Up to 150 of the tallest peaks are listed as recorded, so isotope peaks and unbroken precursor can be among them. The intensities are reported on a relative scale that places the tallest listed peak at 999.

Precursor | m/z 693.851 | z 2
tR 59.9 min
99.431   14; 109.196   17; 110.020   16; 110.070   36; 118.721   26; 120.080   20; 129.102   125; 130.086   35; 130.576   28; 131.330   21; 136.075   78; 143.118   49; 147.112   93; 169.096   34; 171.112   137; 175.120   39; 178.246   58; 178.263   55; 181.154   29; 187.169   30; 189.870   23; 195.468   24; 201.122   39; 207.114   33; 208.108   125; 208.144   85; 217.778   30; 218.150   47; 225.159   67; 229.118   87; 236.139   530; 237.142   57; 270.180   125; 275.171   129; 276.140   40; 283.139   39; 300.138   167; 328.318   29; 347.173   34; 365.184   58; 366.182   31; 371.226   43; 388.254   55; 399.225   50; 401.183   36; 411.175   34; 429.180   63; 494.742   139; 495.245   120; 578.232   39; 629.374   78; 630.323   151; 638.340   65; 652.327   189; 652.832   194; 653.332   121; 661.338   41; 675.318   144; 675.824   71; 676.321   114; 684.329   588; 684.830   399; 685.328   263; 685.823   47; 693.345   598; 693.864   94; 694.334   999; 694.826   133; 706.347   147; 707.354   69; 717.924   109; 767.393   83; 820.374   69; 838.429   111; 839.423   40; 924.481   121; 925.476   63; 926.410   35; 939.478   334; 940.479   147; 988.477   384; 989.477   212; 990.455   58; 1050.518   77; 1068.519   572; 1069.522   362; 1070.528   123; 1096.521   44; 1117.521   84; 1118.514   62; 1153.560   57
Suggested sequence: VAVEPANPVEM[Oxidation]SK [0.95]
Mods: oxidation on M11 | Explained intensity: 19% | Backbone bonds with an ion: 7 of 12 | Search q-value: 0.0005
Fragment assignments:
129.102: y1-H2O
130.086: y1-NH3
143.118: a2
147.112: y1
171.112: b2
270.180: b3
371.226: a4
399.225: b4
494.742: y9 2+
495.245: y9 2+ iso1
706.347: y6
707.354: y6 iso1
820.374: y7
924.481: y9-CH4SO
925.476: y9-CH4SO iso1
988.477: y9
989.477: y9 iso1
1117.521: y10
1153.560: b11

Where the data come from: The sample: organism: Saccharomyces cerevisiae. Digestion: trypsin. Peptide fragmentation: HCD.